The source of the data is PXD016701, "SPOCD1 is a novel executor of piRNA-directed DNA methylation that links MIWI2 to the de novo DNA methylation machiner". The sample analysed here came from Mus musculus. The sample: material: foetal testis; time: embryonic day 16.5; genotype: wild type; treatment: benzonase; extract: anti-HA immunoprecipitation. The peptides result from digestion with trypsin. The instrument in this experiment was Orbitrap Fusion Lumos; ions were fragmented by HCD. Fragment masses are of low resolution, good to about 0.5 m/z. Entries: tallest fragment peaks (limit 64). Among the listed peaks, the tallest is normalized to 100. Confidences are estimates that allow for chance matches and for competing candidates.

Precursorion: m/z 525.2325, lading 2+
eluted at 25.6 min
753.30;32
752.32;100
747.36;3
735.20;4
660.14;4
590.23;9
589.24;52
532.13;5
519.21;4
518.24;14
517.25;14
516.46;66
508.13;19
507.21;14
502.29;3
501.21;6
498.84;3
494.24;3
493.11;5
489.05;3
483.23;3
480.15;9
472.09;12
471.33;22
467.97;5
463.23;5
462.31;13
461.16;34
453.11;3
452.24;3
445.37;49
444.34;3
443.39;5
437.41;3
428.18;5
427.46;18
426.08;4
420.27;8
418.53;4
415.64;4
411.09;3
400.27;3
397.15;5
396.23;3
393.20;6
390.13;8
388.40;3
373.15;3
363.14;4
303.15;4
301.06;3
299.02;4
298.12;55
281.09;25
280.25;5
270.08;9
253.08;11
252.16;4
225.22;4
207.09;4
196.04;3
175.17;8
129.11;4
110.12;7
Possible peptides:
1. C(cam)HYAQSQR [very strong]
Theoretical neutral mass: 1048.4509 Da
Mass error: -0.4 ppm
Matched intensity: 67%
Source protein: Zinc finger CCCH-type antiviral protein 1 (Zc3hav1, Q3UPF5)
Protein positions: 96-103
Species: Mus musculus
Residues the ladder does not order: none
Peaks accounted for: y1 (175.17) | y2 (303.15) | y3 (390.13) | y4 (518.24) | y5 (589.24) | y6 (752.32) | y7++ (445.37) | b2 (298.12) | b3 (461.16) | b4 (532.13) | b5 (660.14) | b6 (747.36) | y3-NH3 (373.15) | y4-NH3 (501.21) | b2-NH3 (281.09) | a2 (270.08) | precursor-H2O++ (516.46) | imm(H) (110.12) | b3 iso1 (462.31) | y4 iso1 (519.21) | y5 iso1 (590.23) | y6 iso1 (753.30)